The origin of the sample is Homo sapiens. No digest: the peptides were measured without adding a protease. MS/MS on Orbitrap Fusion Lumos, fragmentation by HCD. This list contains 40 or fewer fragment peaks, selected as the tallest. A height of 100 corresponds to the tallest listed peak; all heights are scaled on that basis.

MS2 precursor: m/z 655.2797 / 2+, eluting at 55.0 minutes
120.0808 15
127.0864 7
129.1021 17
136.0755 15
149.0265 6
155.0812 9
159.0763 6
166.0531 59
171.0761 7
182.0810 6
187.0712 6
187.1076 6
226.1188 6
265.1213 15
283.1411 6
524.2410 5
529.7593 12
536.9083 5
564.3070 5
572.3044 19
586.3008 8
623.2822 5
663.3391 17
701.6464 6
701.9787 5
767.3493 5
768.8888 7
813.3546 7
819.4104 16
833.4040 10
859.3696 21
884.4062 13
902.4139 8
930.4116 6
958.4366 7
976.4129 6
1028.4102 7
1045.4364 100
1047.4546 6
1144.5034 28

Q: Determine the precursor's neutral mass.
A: Result 1308.545 Da; calc: (m/z − 1.00728) × 2.

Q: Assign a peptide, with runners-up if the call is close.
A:
#1 ADFYRNYDVM(ox) (almost certain)

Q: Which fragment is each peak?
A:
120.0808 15 Imm-F
127.0864 7 none
129.1021 17 none
136.0755 15 Imm-Y
149.0265 6 none
155.0812 9 none
159.0763 6 a(2)+
166.0531 59 y(1)+
171.0761 7 none
182.0810 6 none
187.0712 6 b(2)+
187.1076 6 none
226.1188 6 none
265.1213 15 y(2)+
283.1411 6 none
524.2410 5 none
529.7593 12 none
536.9083 5 none
564.3070 5 none
572.3044 19 none
586.3008 8 none
623.2822 5 precursor-CH4SO++
663.3391 17 none
701.6464 6 none
701.9787 5 none
767.3493 5 b(6)+
768.8888 7 none
813.3546 7 y(6)+
819.4104 16 none
833.4040 10 none
859.3696 21 none
884.4062 13 none
902.4139 8 a(7)+
930.4116 6 b(7)+
958.4366 7 none
976.4129 6 y(7)+
1028.4102 7 b(8)-NH3+
1045.4364 100 b(8)+
1047.4546 6 none
1144.5034 28 b(9)+